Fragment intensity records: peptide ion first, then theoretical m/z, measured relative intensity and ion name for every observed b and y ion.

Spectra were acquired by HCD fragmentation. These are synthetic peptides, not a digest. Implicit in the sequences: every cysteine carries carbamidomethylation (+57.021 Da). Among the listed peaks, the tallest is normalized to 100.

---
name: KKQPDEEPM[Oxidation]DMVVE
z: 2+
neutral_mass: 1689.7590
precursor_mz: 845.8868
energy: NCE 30
mz_array: [148.060,247.129,257.197,346.197,385.256,476.740,477.238,550.258,597.336,607.772,673.292,722.826,726.378,772.360,836.353,855.421,1099.509,1214.536,1345.576,1444.645]
intensity_array: [21,66,11,5,31,3,4,7,10,99,86,100,16,45,11,38,3,8,8,5]
annotation: ["y1","y2","b2","y3","b3","b8^2","y4","b9^2","b5","b10^2","b11^2","b12^2","b6","b13^2","y7","b7","b9","b10","b11","b12"]

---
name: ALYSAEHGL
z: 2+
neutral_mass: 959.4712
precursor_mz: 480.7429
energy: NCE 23
mz_array: [132.102,185.128,326.182,348.192,388.682,435.224,445.224,455.225,526.262,613.294,776.357,889.441]
intensity_array: [5,34,5,5,31,2,4,4,12,43,100,2]
annotation: ["y1","b2","y3","b3","y7^2","b4","y8^2","y4","y5","y6","y7","y8"]

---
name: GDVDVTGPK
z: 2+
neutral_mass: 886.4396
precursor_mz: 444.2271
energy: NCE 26
mz_array: [173.056,244.166,272.124,301.187,358.203,387.151,402.235,501.303,616.330,715.398]
intensity_array: [13,5,4,10,14,4,16,27,100,43]
annotation: ["b2","y2","b3","y3","y7^2","b4","y4","y5","y6","y7"]

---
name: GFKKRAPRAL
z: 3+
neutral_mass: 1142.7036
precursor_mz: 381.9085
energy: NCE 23
mz_array: [205.097,309.198,342.219,344.716,406.267,456.293,470.314,527.330,543.848]
intensity_array: [3,2,4,1,31,3,100,3,3]
annotation: ["b2","b5^2","y6^2","b6^2","y7^2","y4","y8^2","y5","y9^2"]

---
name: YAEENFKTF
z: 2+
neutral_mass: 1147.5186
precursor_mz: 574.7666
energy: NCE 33
mz_array: [166.086,235.108,267.134,364.150,395.229,492.227,542.297,656.340,785.383,914.425,985.463]
intensity_array: [72,100,42,9,48,29,18,17,22,30,35]
annotation: ["y1","b2","y2","b3","y3","b8^2","y4","y5","y6","y7","y8"]

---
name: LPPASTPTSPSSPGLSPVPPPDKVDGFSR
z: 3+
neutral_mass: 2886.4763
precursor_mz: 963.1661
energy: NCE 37
mz_array: [175.119,211.144,262.151,308.197,379.234,404.719,409.219,462.233,466.241,510.759,559.285,567.314,581.268,607.812,680.336,749.388,765.414,808.431,834.441,852.446,882.968,923.458,926.484,949.499,1018.526,1020.511,1036.531,1117.564,1123.563,1161.092,1214.616,1277.637,1313.685,1390.721,1410.738,1497.770,1764.928]
intensity_array: [8,22,1,6,7,3,2,1,90,25,100,8,12,63,11,8,2,46,5,9,2,9,1,1,3,38,3,29,7,1,89,6,3,1,19,7,3]
annotation: ["y1","b2","y2","b3","b4","y7^2","y3","y8^2","y4","y9^2","y10^2","b6","y5","y11^2","y6","y14^2","b8","y7","y16^2","b9","y17^2","y8","y18^2","b10","y20^2","y9","b11","y10","b12","y23^2","y11","b14","y12","b15","y13","y14","y17"]

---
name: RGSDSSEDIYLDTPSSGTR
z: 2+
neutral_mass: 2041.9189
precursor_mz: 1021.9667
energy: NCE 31
mz_array: [416.189,705.353,834.322,1209.611,1338.581,1627.745]
intensity_array: [40,100,50,30,60,10]
annotation: ["b4","y7","b8","y11","b12","y15"]